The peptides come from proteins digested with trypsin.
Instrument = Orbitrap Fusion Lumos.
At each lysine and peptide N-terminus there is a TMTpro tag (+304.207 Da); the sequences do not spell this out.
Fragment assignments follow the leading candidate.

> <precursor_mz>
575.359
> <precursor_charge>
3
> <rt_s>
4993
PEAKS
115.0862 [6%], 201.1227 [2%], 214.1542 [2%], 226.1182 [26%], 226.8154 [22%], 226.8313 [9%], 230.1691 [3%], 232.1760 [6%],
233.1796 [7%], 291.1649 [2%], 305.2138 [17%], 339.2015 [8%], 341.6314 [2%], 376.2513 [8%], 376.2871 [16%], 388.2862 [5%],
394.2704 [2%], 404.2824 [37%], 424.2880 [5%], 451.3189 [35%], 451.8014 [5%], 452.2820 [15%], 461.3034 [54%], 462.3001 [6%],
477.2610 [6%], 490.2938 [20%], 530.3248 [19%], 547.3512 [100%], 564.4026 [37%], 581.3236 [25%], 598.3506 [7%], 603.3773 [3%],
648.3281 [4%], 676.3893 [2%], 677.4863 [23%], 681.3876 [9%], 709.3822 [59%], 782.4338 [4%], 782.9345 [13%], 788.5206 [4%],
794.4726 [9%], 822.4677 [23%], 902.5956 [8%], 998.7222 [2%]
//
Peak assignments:
* 305.2138 = whole tag
* 339.2015 = internal QIP
* 424.2880 = a1
* 451.3189 = y1
* 451.8014 = y5^2
* 452.2820 = b1
* 564.4026 = y2
* 581.3236 = b2
* 677.4863 = y3
* 681.3876 = a3
* 709.3822 = b3
* 788.5206 = y4-17
* 794.4726 = a4
* 822.4677 = b4
* 902.5956 = y5
Call: FEQIPQILK (99%)
PTMs: only the fixed ones
Calculated monoisotopic mass: 1723.0529 Da
Share of listed intensity explained: 42%
Bond coverage: 7 of 8
Observed mass: 1723.055 Da